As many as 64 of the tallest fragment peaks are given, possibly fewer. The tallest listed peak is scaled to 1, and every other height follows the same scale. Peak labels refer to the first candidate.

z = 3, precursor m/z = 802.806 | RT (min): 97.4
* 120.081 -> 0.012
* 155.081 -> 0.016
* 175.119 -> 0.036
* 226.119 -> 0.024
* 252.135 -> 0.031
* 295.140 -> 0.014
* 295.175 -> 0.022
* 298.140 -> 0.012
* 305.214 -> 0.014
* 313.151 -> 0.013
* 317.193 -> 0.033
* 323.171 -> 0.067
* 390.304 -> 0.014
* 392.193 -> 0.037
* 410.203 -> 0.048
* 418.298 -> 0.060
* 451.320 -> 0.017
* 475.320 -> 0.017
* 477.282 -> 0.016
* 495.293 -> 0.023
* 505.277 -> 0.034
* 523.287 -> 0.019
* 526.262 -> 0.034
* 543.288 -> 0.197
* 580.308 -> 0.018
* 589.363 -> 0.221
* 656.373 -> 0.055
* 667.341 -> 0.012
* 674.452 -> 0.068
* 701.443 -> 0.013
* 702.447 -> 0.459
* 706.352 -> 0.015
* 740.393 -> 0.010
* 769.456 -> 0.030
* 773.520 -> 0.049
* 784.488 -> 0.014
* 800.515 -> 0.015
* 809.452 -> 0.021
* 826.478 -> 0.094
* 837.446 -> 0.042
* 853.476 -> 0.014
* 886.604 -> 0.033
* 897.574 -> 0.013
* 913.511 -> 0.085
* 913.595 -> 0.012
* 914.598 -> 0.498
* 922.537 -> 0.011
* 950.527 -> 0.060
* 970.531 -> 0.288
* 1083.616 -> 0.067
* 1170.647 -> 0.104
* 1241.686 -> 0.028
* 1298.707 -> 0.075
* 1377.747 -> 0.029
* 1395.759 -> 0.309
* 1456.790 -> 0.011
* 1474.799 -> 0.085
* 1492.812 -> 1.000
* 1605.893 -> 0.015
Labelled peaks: 175.12 is y1, 317.19 is y3, 543.29 is y5, 656.37 is y6, 769.46 is y7, 826.48 is y8, 913.51 is y9, 970.53 is y10, 1083.62 is y11, 1170.65 is y12, 1241.69 is y13, 1298.71 is y14, 1395.76 is y15, 1492.81 is y16, 1605.89 is y17, 418.30 is b1, 475.32 is b2, 589.36 is b3, 702.45 is b4, 914.60 is b6, 526.26 is y5-NH3, 809.45 is y8-NH3, 1377.75 is y15-H2O, 1474.80 is y16-H2O, 784.49 is b5-NH3, 897.57 is b6-NH3, 390.30 is a1, 674.45 is a4, 886.60 is a6, 155.08 is PG internal, 226.12 is PGA internal, 252.14 is PPG internal, 298.14 is PEA internal, 313.15 is PGAS internal, 323.17 is PPGA internal, 410.20 is PPGAS internal, 523.29 is PPGASL internal, 305.21 is intact tag
Peptide: [+304.2071]-IGNLVLPPGASLGSGLIPEAAR
Conf.: high
Could also be: -
Mods: a TMTpro tag on the N-terminus; Chemical formula: C102[13C]7H185N27[15N]2O31; Calculated monoisotopic mass: 2405.3967 Da; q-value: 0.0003; From protein: FGGY carbohydrate kinase domain-containing protein (Fggy, F1LSP9); Taxon: Rattus norvegicus; Residues whose order the peaks leave open: P18-E19

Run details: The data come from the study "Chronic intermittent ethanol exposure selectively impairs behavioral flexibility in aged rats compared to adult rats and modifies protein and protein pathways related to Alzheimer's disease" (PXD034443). The specimen is from Rattus norvegicus. The sample: material: hippocampus; time: young adult (8 weeks old at start); tmt mix: ethanol gavage and water gavage rats; fraction: 18. The digesting enzyme was trypsin. The mass spectrometer was Q Exactive HF.